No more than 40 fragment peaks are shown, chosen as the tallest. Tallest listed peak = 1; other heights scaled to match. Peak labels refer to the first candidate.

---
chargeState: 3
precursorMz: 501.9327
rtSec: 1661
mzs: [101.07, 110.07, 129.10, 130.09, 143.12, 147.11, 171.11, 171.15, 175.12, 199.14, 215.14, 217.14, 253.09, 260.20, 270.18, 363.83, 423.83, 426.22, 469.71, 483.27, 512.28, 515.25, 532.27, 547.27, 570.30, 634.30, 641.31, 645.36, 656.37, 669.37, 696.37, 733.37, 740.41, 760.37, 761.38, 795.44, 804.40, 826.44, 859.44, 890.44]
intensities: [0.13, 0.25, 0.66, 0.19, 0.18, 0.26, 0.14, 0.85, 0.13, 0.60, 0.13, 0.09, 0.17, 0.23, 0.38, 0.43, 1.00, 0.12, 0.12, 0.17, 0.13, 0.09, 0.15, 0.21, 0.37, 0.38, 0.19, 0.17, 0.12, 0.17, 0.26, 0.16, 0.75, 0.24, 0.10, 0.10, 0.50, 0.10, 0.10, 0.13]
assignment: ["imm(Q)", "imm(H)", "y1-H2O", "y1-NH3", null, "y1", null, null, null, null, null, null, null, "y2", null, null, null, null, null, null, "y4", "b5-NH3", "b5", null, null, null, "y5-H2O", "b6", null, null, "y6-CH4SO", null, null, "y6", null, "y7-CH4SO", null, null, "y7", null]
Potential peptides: {"KTSSQLVTM[Oxidation]HDLK": "99%"}
Modifications: oxidation on M9
Formula: C63H110N18O22S
Monoisotopic mass: 1502.7763 Da
Bond coverage: 6 of 12
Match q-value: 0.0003
Species: Homo sapiens

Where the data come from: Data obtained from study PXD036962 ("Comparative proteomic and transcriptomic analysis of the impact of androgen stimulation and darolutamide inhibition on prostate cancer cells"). The biological source of the sample is Homo sapiens. Sample details: strain: VCaP; material: prostate cancer cell line. The protease here was trypsin. The instrument was Q Exactive Plus, and the fragmentation method was HCD.